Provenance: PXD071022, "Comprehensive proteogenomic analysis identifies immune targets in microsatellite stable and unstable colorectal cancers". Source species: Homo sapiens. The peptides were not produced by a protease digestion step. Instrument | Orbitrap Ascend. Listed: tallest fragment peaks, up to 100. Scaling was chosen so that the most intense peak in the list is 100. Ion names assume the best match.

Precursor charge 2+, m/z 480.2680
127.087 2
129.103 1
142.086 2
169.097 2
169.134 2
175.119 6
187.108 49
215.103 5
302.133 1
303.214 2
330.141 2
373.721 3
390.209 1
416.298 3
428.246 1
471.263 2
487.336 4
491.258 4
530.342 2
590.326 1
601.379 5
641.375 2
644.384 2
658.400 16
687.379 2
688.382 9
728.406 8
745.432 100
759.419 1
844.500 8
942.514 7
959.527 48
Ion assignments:
y1: 175.119
y2: 303.214
y3: 416.298
y4: 487.336
y5: 601.379
y6: 658.400
y7: 745.432
y8: 844.500
b2: 215.103
b3: 302.133
y6-17: 641.375
y7-17: 728.406
a2: 187.108
precursor-18^2: 471.263
precursor: 959.527
internal SGNA: 330.141
Candidate sequences:
1. DVSGNAIKR 0.99
Modifications: none
Bond coverage: 8 of 8
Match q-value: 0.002
Order taken from the database: none
Looks chimeric with: EAAPVTGTGR [z=2] - y4 390.209, y5 491.258, y6 590.326, y7 687.379